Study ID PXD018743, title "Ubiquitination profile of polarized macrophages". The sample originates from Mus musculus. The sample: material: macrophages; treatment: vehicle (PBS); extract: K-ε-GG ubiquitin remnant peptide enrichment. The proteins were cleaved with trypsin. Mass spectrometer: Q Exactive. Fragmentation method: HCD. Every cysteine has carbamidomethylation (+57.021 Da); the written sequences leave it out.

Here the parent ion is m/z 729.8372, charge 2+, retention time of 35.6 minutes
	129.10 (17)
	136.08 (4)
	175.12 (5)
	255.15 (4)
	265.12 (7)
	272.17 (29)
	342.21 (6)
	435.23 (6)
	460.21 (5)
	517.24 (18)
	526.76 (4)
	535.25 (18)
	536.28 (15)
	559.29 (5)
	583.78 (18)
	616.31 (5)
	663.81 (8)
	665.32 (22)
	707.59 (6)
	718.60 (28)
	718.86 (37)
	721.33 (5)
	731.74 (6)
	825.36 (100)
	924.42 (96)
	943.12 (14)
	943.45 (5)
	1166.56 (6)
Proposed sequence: EYK(gg)VCETYPR, probability 99%
PTMs: a diglycine remnant of ubiquitin on K3 | Molecular formula: C63H95N17O21S | Mass error: -0.7 ppm | Matched intensity: 73% | Bonds covered: 8 of 9 | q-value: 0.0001 | Protein: Phosphatidylinositol-3,5-bisphosphate 3-phosphatase MTMR6 (Mtmr6, Q8VE11) | Protein positions: 152-161 | Measured neutral mass: 1457.660 Da | Order not fixed by the main ion series: E1-Y2
Assigned peaks: y1 at 175.12, y2 at 272.17, y3 at 435.23, y4 at 536.28, y5 at 665.32, y6 at 825.36, y7 at 924.42, y8 at 1166.56, y8++ at 583.78, b3 at 535.25, y2-NH3 at 255.15, b3-H2O at 517.24, b4-H2O at 616.31, a2 at 265.12, p-NH3++ at 721.33, int. K(gg)V at 342.21, Imm-Y at 136.08